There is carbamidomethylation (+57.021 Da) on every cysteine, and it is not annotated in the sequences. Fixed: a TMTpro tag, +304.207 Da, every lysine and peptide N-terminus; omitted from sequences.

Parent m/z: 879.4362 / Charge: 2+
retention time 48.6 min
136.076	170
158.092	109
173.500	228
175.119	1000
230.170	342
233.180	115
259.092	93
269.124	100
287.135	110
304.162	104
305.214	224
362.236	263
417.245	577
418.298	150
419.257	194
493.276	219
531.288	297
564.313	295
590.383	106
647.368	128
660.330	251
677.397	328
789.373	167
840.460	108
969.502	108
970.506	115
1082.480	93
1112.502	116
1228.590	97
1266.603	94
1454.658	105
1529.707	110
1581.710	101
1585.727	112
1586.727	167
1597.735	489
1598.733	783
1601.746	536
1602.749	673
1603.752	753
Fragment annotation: 175.119 y1, 304.162 y2, 531.288 y4, 660.330 y5, 789.373 y6, 362.236 b1, 493.276 b2, 564.313 b3, 677.397 b4, 840.460 b5, 969.502 b6, 158.092 y1-NH3, 287.135 y2-NH3, 136.076 imm. Y, 305.214 cleaved tag, 970.506 b6+i
Possible sequences:
1. GMALYEEEQVER, very high, 99%
Elemental formula: C69[13C]7H121N17[15N]2O26S; Error: -2.7 ppm; Explained intensity: 38%; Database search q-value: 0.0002; Precursor neutral mass: 1756.858 Da; Order not shown by the fragments: Q9-V10

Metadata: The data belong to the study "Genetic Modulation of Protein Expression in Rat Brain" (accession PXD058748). Organism of origin: Rattus norvegicus. Conditions of this sample: material: whole brain. Digestion: trypsin. Spectra were recorded on Orbitrap Fusion using HCD fragmentation.